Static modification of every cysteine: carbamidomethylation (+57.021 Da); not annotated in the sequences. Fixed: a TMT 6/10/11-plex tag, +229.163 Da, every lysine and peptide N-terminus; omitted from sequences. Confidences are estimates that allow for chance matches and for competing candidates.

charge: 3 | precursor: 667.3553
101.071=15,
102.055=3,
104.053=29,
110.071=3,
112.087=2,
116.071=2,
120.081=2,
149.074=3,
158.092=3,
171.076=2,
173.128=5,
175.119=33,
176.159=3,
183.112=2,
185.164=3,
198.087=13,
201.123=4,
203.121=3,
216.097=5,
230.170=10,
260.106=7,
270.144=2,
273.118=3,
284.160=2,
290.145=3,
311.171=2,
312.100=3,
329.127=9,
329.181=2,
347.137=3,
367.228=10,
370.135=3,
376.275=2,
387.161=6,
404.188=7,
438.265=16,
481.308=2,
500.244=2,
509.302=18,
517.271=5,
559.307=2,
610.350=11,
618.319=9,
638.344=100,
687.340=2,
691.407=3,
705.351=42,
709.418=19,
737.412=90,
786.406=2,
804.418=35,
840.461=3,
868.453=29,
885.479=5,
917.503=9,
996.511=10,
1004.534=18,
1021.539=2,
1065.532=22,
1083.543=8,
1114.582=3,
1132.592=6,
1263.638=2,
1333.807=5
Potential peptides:
* HAAEVMQSLVSTLNDR [0.99]
Modified residues: only the fixed ones; Bond coverage: 15 of 15; Source protein: Endophilin-A (NEMVEDRAFT_v1g194841, A7SYP4); Residues: 228-243; Measured neutral mass: 1999.044 Da; Residues the ladder does not order: none
Matched peaks:
638.344 b4
737.412 b5
705.351 y6
804.418 y7
175.119 y1
104.053 imm M
868.453 b6
1065.532 b8-H2O
709.418 a5
1004.534 y9
509.302 b3
438.265 b2
101.071 imm Q
198.087 internal QS-H2O
610.350 a4
367.228 b1
996.511 b7
230.170 tag ion
618.319 y5
917.503 y8
329.127 internal MQS-H2O
1083.543 b8
260.106 internal MQ
404.188 y3
1132.592 y10
387.161 y3-NH3
517.271 y4
216.097 internal QS
173.128 internal SL-CO
201.123 internal SL
158.092 y1-NH3
840.461 a6
347.137 internal MQS
102.055 imm E
273.118 y2-NH3
1114.582 y10-H2O
110.071 imm H
290.145 y2
112.087 imm R-NH3
481.308 a3
183.112 internal SL-H2O
311.171 internal QSL-H2O
329.181 internal QSL
786.406 y7-H2O
500.244 y4-NH3
1263.638 y11
687.340 y6-H2O

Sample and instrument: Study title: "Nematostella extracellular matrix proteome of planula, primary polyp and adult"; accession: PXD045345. The sample was prepared from Nematostella vectensis. Experimental condition: material: decellularized mesoglea (extracellular matrix). Protease used: trypsin. Data were collected on Q Exactive.